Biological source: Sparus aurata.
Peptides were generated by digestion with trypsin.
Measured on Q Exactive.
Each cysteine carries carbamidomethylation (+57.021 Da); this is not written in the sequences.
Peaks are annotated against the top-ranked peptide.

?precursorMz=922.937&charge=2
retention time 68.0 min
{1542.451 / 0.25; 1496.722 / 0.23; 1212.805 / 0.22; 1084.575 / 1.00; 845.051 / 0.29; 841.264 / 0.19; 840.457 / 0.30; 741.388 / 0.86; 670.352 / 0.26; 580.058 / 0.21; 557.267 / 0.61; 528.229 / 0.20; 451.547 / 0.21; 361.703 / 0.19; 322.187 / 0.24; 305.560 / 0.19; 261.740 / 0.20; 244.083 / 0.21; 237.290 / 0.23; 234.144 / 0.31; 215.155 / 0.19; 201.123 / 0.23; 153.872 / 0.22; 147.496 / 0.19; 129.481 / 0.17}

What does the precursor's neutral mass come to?
The expression (m/z − 1.00728) × 2 evaluates to 1843.859 Da.

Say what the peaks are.
  234.144 y2+ +SK
  557.267 y5+ +HAD
  670.352 y6+ +I
  741.388 y7+ +A
  840.457 y8+ +V
  1084.575 y10+ +PF
  201.123 b2+ +IS
  322.187 int(AIH)

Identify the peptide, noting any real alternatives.
ISNSDEDPFVAIHADSK
Probability: 0.99

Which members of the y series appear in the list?
y2, y5, y6, y7, y8 and y10.

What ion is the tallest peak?
You are looking at y10+ at m/z 1084.575, which corresponds to the last 10 residues (PFVAIHADSK), charge 1+.

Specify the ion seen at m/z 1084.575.
m/z 1084.575, ion y10+, the last 10 residues (PFVAIHADSK), charge 1+.